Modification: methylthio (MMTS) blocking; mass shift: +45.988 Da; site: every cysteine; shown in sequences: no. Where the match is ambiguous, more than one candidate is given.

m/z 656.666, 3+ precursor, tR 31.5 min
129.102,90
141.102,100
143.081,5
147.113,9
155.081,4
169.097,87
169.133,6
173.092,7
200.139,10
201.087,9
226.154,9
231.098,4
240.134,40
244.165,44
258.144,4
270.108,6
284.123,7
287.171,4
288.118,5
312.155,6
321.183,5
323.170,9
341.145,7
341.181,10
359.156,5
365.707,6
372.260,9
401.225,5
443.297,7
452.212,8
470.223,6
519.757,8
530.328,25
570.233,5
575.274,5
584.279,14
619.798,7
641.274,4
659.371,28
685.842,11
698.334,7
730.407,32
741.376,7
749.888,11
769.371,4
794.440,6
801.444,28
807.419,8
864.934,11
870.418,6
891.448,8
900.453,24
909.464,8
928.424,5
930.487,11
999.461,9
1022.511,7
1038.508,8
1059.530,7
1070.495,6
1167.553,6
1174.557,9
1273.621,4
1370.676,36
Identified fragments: a2 (141.102), y1-H2O (129.102), b2 (169.097), y2 (244.165), b3 (240.134), y13 (1370.676), y7 (730.407), y6 (659.371), y8 (801.444), y5 (530.328), y17++ (900.453), b11++ (584.279), y14++ (749.888), y9 (930.487), y13++ (685.842), y16++ (864.934), int(AK) (200.139), b4 (341.181), b4-H2O (323.170), y2-H2O (226.154), y11 (1174.557), y3 (372.260), y1 (147.113), int(EA) (201.087), b5-H2O (452.212), b10 (1038.508), b10++ (519.757), b9 (909.464), b9-H2O (891.448), int(AT) (173.092), b12++ (619.798), y10 (1059.530), y14-NH3++ (741.376), y4 (443.297), b11 (1167.553), b5 (470.223), int(PVD) (312.155), y7++ (365.707), b8 (794.440), int(AES-H2O) (270.108), int(AAES) (359.156), int(AA) (143.081), y8++ (401.225), int(AES) (288.118), b11-H2O++ (575.274), y6-H2O++ (321.183), int(TE) (231.098), y12 (1273.621), int(SAK) (287.171), int(PVDEEA) (641.274), int(EK) (258.144), int(AT-H2O) (155.081)
Shortlist:
#1 [Delta:H(2)C(2)]-AAATEKPVDEEAAESAKPK | 0.85
#2 something else | 0.15
Calculated mass: 1966.9848 Da
Share of listed intensity explained: 91%
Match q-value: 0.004
Residues the ladder does not order: A1-A2

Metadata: Sample source (organism): Marchantia polymorpha. Peptides were generated by digestion with trypsin. Fragmentation: HCD; instrument: Orbitrap Exploris 480.